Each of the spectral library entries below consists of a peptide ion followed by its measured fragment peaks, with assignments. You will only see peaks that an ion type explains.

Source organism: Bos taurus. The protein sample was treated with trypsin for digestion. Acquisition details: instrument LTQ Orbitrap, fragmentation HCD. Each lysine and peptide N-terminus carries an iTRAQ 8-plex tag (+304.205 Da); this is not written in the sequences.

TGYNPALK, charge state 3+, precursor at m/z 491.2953
(136.076,0.27) [imm. Y]; (141.103,0.09) [int PA-CO]
(169.097,0.12) [int PA]; (212.102,0.04) [int NP]
(278.113,0.05) [int YN]; (305.209,0.13) [tag ion]
(366.748,0.09) [y4^2]; (406.257,0.13) [b1]
(445.270,0.07) [b2-H2O]; (451.315,0.54) [y1]
(463.275,0.34) [b2]; (564.399,0.53) [y2]
(598.347,0.15) [a3]; (626.341,0.35) [b3]
(635.436,0.15) [y3]; (712.386,0.07) [a4]
(732.490,0.13) [y4]; (740.385,1.00) [b4]
(908.479,0.05) [b6]
Match confidence: firm

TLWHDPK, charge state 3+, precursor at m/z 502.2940
(110.071,0.71) [imm. H]; (159.091,0.30) [imm. W]
(274.686,0.13) [y2^2]; (305.208,0.18) [tag ion]
(400.729,0.07) [y4^2]; (406.256,0.30) [b1]
(421.743,0.07) [b4^2]; (439.173,0.06) [int WHD]
(451.314,0.31) [y1]; (479.255,0.23) [b5^2]
(491.347,0.12) [a2]; (519.340,0.53) [b2]
(548.367,1.00) [y2]; (677.425,0.21) [a3]
(705.421,0.32) [b3]
Match confidence: firm

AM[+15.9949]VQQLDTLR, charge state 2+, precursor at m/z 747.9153
(158.093,0.04) [y1-NH3]; (175.119,0.27) [y1]
(271.176,0.04) [y2-NH3]; (288.203,0.05) [y2]
(348.251,0.05) [a1]; (376.246,0.43) [b1]
(389.250,0.52) [y3]; (459.283,0.14) [b2-CH4SO]
(523.282,0.11) [b2]; (558.355,0.07) [b3-CH4SO]
(617.362,0.07) [y5]; (622.353,0.05) [b3]
(686.412,0.06) [b4-CH4SO]; (715.915,1.00) [p-CH4SO^2]
(745.419,0.11) [y6]; (750.414,0.04) [b4]
(814.469,0.07) [b5-CH4SO]; (856.454,0.06) [y7-NH3]
(873.479,0.14) [y7]; (878.473,0.04) [b5]
(927.551,0.03) [b6-CH4SO]; (972.546,0.21) [y8]
(1042.580,0.13) [b7-CH4SO]; (1055.583,0.41) [y9-CH4SO]
(1106.577,0.04) [b7]; (1119.588,0.04) [y9]
Match confidence: firm

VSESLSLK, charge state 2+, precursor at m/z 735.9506
(305.209,0.35) [tag ion]; (376.284,0.21) [a1]
(404.278,1.00) [b1]; (451.315,0.61) [y1]
(473.301,0.10) [b2-H2O]; (491.311,0.19) [b2]
(564.399,0.19) [y2]; (592.358,0.07) [a3]
(620.352,0.31) [b3]; (651.432,0.29) [y3]
(689.375,0.13) [b4-H2O]; (707.385,0.32) [b4]
(726.944,0.06) [p-H2O^2]; (792.477,0.08) [a5]
(802.460,0.14) [b5-H2O]; (820.470,0.23) [b5]
(851.547,0.17) [y5]; (889.490,0.30) [b6-H2O]
(907.502,0.25) [b6]; (980.591,0.09) [y6]
(1002.574,0.17) [b7-H2O]; (1020.587,0.10) [b7]
(1049.609,0.05) [y7-H2O]; (1067.621,0.49) [y7]
Match confidence: firm